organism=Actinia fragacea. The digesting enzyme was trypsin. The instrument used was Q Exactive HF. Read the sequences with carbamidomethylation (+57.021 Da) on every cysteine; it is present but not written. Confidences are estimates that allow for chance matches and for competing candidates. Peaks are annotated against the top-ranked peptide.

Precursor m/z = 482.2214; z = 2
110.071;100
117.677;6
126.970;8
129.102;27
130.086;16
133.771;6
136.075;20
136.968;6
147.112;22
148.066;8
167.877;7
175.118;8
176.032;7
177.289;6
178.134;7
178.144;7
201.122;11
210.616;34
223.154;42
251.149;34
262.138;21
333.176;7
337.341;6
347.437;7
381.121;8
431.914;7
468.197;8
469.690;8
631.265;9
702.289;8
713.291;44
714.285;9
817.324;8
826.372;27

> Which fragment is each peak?
  147.112 y1
  262.138 y2
  333.176 y3
  713.291 y6
  826.372 y7
  251.149 b2
  468.197 b4
  631.265 b5
  817.324 b7
  129.102 y1-H2O
  130.086 y1-NH3
  223.154 a2
  381.121 internal GCY
  110.071 Imm-H
  136.075 Imm-Y

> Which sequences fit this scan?
1. HLGCYADK - 0.99

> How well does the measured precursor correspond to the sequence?
We calculate m/z 482.2213, so the error is +0.3 ppm.

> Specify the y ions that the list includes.
y1, y2, y3, y6 and y7.

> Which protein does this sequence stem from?
Uncharacterized protein LOC116306860 (LOC116306860, A0A6P8J081, Actinia tenebrosa), residues 50 to 57.

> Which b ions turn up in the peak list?
b2, b4, b5 and b7.